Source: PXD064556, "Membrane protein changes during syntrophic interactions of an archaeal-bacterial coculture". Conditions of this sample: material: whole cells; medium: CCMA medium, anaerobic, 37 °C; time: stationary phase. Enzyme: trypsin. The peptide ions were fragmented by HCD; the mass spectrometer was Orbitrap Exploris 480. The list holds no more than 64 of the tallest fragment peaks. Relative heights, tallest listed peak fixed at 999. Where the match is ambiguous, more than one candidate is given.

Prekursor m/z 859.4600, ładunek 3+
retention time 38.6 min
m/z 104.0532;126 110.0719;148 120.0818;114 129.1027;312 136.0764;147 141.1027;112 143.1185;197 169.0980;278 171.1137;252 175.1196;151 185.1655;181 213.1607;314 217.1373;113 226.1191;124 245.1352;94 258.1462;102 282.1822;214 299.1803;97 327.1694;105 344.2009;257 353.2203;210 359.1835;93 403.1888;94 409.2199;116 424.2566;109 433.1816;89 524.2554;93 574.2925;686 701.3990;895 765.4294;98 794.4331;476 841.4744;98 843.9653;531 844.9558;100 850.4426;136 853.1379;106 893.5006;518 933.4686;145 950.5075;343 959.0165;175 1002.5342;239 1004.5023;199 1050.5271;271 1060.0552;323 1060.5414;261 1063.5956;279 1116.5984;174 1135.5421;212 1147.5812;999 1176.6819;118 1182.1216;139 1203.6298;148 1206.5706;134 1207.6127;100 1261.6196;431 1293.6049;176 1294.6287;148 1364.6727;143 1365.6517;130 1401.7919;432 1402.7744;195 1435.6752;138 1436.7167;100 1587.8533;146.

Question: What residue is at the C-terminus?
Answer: Residue: arginine (R).

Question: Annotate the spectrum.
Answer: y1 +R 175.1196, y3 +AY 409.2199, y4 +D 524.2554, y6 +LK 765.4294, y7 +Q 893.5006, y8 +G 950.5075, y9 +L 1063.5956, y10 +I 1176.6819, y12 +PQ 1401.7919, y12^2 701.3990, y14 +GE 1587.8533, y14^2 794.4331, y15^2 +V 843.9653, y17^2 +MV 959.0165, y18^2 +S 1002.5342, y19^2 +D 1060.0552, y20^2 +L 1116.5984, y22^2 +SS 1203.6298, b2 +VA 171.1137, b3 +S 258.1462, b4-H2O 327.1694, a2 143.1185, int. PQ 226.1191, imm. M 104.0532, imm. Y 136.0764

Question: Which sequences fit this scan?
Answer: VASSLDSMVVGEPQILGQLKDAYR
Match probability: 0.99

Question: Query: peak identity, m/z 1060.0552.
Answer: The peak at m/z 1060.0552 is y19^2: the last 19 residues (DSMVVGEPQILGQLKDAYR), charge 2+.

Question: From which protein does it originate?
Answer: Glutamyl-tRNA reductase (hemA, Q72C23, Nitratidesulfovibrio vulgaris), residues 103 to 126.

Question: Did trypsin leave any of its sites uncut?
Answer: Missed sites: 1, after K20.

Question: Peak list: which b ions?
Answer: b2 and b3.